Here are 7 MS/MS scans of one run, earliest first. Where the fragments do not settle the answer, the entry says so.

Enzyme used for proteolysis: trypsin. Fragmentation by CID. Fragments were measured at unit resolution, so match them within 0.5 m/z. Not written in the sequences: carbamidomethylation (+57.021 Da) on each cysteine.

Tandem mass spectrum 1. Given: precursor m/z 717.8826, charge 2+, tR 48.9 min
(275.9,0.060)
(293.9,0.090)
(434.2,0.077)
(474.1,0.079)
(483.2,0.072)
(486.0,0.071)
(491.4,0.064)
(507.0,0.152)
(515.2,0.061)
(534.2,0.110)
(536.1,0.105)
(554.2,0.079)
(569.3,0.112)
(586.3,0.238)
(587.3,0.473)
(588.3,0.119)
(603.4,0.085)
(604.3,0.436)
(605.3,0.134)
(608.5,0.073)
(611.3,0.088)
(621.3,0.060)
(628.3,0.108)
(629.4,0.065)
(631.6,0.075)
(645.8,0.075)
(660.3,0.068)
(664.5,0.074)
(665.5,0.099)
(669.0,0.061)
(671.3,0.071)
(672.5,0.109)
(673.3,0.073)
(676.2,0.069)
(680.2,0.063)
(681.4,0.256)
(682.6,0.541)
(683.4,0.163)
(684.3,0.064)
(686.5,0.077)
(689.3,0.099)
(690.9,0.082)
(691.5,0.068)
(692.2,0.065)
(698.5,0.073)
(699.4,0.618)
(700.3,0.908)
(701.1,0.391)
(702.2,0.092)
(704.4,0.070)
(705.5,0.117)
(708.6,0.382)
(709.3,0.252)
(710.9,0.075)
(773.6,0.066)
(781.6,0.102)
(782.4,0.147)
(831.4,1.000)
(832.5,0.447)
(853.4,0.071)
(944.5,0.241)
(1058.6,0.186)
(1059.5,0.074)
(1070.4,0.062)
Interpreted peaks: 534.2 y6; 621.3 y7 +S; 831.4 y9 +IP; 944.5 y10 +I; 1058.6 y11 +N; 603.4 y12++ +F; 682.6 y14++ +AS; 604.3 b6; 474.1 b5-NH3; 586.3 b6-H2O; 587.3 b6-NH3; 699.4 b7-H2O; 700.3 b7-NH3 or y8-H2O; 708.6 p-H2O++; 588.3 b6-NH3 13C; 605.3 b6 13C; 832.5 y9 13C; 1059.5 y11 13C
Interpretation: AASFNIIPSSTGAAK [0.90]
Precursor error: -0.6 ppm

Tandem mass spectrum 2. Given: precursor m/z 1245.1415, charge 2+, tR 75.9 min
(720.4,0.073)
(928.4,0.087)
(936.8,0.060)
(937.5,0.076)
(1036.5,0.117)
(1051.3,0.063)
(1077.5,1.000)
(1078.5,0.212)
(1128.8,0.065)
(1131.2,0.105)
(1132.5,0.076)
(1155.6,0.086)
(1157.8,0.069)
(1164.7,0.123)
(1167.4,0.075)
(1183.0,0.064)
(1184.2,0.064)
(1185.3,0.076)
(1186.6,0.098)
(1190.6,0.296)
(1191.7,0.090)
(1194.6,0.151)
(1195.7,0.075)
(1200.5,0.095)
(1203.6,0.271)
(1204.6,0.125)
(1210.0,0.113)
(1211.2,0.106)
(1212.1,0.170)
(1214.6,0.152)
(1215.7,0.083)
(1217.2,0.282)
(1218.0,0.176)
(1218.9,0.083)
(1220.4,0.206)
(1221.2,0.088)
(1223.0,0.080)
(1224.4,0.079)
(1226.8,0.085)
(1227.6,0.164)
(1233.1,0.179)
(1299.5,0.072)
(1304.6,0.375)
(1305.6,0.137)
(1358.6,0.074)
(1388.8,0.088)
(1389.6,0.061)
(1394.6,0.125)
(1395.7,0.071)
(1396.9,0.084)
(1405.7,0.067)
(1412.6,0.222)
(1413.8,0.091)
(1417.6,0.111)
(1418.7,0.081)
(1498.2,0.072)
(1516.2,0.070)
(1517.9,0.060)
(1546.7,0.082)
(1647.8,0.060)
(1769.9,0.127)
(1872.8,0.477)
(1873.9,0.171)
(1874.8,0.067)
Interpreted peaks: 720.4 y8; 1077.5 y11 +PFI; 1190.6 y12 +L; 1304.6 y13 +N; 1417.6 y14 +I; 1546.7 y15 +E; 1647.8 y16 +T; 1872.8 y18 +PQ; 1131.2 y22++; 1299.5 b12; 1412.6 b13 +L; 1769.9 b16 +PFI; 1186.6 y23-H2O++; 1167.4 b11-H2O; 1394.6 b13-H2O; 1078.5 y11 13C; 1191.7 y12 13C; 1305.6 y13 13C; 1413.8 b13 13C; 1418.7 y14 13C; 1873.9 y18 13C
Interpretation: VELSSTPQTEINLPFITADASGAK [0.90]
Precursor error: -0.5 ppm

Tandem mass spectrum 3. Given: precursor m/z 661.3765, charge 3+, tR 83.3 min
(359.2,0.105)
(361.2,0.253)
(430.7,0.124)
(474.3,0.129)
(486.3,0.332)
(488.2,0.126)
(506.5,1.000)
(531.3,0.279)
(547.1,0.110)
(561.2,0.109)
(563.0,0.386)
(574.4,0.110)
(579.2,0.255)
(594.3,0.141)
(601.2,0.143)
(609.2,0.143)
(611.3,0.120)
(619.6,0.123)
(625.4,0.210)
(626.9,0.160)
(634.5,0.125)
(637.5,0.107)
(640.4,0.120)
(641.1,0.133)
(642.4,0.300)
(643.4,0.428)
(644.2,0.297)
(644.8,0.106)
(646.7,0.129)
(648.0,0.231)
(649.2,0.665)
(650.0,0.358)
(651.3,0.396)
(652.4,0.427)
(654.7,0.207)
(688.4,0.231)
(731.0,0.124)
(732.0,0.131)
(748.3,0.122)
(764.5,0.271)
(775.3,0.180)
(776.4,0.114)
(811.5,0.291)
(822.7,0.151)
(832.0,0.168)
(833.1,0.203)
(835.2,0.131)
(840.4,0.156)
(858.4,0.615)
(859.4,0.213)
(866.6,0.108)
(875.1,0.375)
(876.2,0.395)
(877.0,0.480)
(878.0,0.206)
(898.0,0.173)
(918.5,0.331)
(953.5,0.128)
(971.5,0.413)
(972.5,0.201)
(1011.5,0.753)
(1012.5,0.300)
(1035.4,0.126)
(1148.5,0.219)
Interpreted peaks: 361.2 y3 +DVK; 474.3 y4 +I; 531.3 y5 +G; 1011.5 y10; 506.5 y10++; 563.0 y11++ +L; 619.6 y12++ +L; 648.0 y13++ +G; 833.1 y17++; 858.4 b9; 971.5 b10 +L; 486.3 b10++; 811.5 b17++; 918.5 b19++ +DV; 840.4 b9-H2O; 953.5 b10-H2O; 688.4 b7 or y14-H2O++; 859.4 b9 13C; 972.5 b10 13C; 1012.5 y10 13C
Interpretation: TSELSAVGLLPAALQGIDVK [0.90]
Precursor error: -1.0 ppm

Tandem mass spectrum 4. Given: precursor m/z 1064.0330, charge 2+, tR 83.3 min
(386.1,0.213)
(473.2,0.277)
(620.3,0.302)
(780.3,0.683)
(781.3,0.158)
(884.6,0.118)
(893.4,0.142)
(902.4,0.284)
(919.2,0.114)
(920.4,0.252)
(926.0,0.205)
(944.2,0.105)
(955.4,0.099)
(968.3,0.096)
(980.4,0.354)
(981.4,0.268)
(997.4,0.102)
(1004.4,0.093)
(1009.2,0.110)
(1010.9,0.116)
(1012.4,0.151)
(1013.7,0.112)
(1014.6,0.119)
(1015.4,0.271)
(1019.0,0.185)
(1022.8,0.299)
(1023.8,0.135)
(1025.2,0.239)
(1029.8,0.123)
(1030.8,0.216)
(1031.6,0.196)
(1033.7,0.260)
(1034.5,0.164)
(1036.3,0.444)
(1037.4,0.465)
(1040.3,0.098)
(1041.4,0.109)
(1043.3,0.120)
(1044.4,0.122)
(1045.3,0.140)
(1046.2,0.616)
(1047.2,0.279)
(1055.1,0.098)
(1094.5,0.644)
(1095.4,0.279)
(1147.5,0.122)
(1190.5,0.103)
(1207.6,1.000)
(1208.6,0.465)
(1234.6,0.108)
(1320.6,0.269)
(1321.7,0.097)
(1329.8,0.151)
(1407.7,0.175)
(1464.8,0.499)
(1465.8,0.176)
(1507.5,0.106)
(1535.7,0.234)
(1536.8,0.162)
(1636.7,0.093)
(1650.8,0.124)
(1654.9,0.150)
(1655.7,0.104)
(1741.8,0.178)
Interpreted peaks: 386.1 y3 +PNR; 473.2 y4 +S; 620.3 y5 +F; 780.3 y6 +C; 893.4 y7 +L; 980.4 y8 +S; 1094.5 y9 +N; 1207.6 y10 +I; 1320.6 y11 +I; 1407.7 y12 +S; 1464.8 y13 +G; 1535.7 y14 +A; 1650.8 y15 +D; 926.0 y17++ +SL; 920.4 b9; 1033.7 b10 +I; 1147.5 b11 +N; 1234.6 b12 +S; 1654.9 b15 +LCF; 1741.8 b16 +S; 1190.5 y10-NH3; 902.4 b9-H2O; 1015.4 b10-H2O; 1636.7 b15-H2O; 1055.1 p-H2O++; 781.3 y6 13C; 981.4 y8 13C; 1034.5 b10 13C; 1095.4 y9 13C; 1208.6 y10 13C; 1321.7 y11 13C; 1465.8 y13 13C; 1536.8 y14 13C; 1655.7 b15 13C
Interpretation: LYSLDAGSIINSLCFSPNR [0.99]
Precursor error: +2.3 ppm

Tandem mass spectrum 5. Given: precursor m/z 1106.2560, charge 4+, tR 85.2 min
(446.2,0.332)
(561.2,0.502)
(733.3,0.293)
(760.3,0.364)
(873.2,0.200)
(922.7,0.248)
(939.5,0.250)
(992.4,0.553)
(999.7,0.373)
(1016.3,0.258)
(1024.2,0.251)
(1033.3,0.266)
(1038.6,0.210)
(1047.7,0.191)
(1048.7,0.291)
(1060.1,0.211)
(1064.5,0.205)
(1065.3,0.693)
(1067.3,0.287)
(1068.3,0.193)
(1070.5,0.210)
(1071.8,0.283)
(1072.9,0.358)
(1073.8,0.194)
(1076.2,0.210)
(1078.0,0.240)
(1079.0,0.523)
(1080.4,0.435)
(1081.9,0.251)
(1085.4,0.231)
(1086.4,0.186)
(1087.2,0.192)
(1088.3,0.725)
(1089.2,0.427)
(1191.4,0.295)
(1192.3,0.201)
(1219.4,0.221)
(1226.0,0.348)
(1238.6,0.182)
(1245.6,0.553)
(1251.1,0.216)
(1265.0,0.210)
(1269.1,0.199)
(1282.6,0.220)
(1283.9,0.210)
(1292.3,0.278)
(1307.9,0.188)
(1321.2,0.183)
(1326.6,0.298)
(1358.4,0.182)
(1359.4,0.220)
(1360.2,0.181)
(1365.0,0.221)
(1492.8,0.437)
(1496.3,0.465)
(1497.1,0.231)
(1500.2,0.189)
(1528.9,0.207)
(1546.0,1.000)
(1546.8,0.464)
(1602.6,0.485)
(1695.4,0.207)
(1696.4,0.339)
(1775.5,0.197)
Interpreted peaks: 446.2 y4; 561.2 y5 +D; 760.3 y7 +AQ; 873.2 y8 +L; 1219.4 y11 +DAC; 1024.2 y19++; 1359.4 b24++; 1496.3 b27++ +SDA; 1546.0 b28++ +V; 1602.6 b29++ +L; 1695.4 b31++ +DA; 1775.5 b32++ +C; 1326.6 b36+++; 1033.3 y9 or y28+++
Interpretation: (ac)-AAETFLFTSESVNEGHPDKLCDQVSDAVLDACLAQDPDSK [0.85]
Precursor error: -0.1 ppm

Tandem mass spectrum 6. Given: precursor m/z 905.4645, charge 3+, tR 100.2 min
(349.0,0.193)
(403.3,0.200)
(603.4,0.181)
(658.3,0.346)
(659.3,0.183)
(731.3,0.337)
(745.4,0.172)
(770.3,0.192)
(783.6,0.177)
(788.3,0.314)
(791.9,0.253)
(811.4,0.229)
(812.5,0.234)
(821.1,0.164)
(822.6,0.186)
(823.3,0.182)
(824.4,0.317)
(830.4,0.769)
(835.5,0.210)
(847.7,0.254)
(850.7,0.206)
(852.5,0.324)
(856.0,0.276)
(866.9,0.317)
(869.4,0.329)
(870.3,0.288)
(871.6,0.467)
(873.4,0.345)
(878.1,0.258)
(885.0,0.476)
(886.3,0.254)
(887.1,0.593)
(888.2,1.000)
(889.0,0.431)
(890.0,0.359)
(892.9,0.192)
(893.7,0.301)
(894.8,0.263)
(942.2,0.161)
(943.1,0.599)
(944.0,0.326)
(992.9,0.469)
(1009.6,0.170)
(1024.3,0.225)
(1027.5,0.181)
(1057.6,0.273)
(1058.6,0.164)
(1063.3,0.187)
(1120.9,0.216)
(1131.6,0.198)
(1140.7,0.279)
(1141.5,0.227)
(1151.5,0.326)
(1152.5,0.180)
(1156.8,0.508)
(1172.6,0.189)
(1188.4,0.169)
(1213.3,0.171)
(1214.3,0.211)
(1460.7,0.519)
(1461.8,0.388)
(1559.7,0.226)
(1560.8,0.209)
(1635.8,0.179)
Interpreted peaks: 403.3 y3 +LDR; 603.4 y5 +EA; 731.3 y6 +Q; 830.4 y7 +V; 1057.6 y9 +NI; 788.3 y14++; 1131.6 y21++; 1188.4 y22++ +L; 869.4 b8; 1027.5 b10 +SA; 1140.7 b11 +L; 886.3 b17++; 943.1 b18++ +I; 992.9 b19++ +V; 1156.8 b22++ +QEA; 1213.3 b23++ +L; 812.5 y7-H2O; 835.5 y15-H2O++; 1009.6 y19++ or b10-H2O; 1058.6 y9 13C; 1141.5 b11 13C
Interpretation: ILLLDEATSALDADSENIVQEALDR [0.99]
Precursor error: +2.2 ppm

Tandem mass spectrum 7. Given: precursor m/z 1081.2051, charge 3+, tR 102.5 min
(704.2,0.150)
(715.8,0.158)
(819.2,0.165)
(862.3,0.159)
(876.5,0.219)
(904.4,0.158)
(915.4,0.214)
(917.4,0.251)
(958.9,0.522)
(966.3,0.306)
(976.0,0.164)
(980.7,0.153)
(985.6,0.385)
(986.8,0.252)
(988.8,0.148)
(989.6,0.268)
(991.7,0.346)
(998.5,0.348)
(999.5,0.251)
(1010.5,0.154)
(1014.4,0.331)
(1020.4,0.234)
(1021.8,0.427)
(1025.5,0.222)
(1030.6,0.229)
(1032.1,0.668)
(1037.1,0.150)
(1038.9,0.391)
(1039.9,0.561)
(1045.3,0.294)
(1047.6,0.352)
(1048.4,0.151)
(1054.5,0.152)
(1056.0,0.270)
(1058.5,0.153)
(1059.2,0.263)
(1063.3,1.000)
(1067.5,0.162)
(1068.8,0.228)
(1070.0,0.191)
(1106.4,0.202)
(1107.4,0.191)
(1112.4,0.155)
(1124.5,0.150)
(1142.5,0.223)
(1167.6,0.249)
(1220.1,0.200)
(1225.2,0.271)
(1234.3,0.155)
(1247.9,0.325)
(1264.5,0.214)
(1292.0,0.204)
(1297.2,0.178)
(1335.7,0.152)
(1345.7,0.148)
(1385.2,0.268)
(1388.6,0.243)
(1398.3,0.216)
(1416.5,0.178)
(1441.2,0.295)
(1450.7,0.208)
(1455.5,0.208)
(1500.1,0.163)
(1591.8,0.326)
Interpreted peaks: 862.3 y8; 991.7 y9 +E; 1106.4 y10 +D; 1297.2 y23++; 1167.6 b10; 1591.8 b14; 1068.8 b19++; 1247.9 b22++ +DED; 1441.2 b26++; 876.5 b8 or y16++; 989.6 y18++ or b9-H2O
Interpretation: LIVPILQVMCPLLTETANEDEDSDLAADR [0.70]